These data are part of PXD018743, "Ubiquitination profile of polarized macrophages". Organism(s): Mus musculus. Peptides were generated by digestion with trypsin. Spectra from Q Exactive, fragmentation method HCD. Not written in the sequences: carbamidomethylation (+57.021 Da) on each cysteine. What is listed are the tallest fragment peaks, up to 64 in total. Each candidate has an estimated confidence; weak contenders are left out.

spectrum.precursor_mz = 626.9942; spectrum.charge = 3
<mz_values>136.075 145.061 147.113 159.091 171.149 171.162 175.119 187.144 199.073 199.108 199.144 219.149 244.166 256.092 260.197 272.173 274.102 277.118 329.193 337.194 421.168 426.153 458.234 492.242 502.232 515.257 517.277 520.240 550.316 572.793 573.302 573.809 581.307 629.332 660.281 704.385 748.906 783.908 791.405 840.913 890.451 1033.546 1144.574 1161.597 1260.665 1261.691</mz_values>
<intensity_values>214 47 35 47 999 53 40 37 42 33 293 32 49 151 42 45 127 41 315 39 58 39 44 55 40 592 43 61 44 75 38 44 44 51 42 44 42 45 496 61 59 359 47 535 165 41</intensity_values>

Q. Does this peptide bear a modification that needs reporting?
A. Yes; a diglycine remnant of ubiquitin on K9.

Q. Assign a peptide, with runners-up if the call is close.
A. VVGSEFVQK(gg)YLGEGPR
Confidence: confident, 99%

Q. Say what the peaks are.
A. 136.075 Imm-Y, 145.061 int GS, 171.149 a2, 175.119 y1, 199.144 b2, 256.092 int GSE-H2O, 272.173 y2, 274.102 int GSE, 277.118 int EF, 329.193 y3, 458.234 y4, 515.257 y5, 517.277 y8++, 572.793 y9-NH3++, 581.307 y9++, 704.385 y11++, 791.405 y7, 840.913 y14++, 890.451 y15++, 1033.546 y8, 1144.574 y9-NH3, 1161.597 y9, 1260.665 y10

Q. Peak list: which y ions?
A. y1, y2, y3, y4, y5, y7, y8, y9, y10, y11, y14 and y15.

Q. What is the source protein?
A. 26S proteasome regulatory subunit 6B (Psmc4, P54775), residues 230 to 245.

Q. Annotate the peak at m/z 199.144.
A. At m/z 199.144 the ion is b2, which denotes the first 2 residues (VV), charge 1+.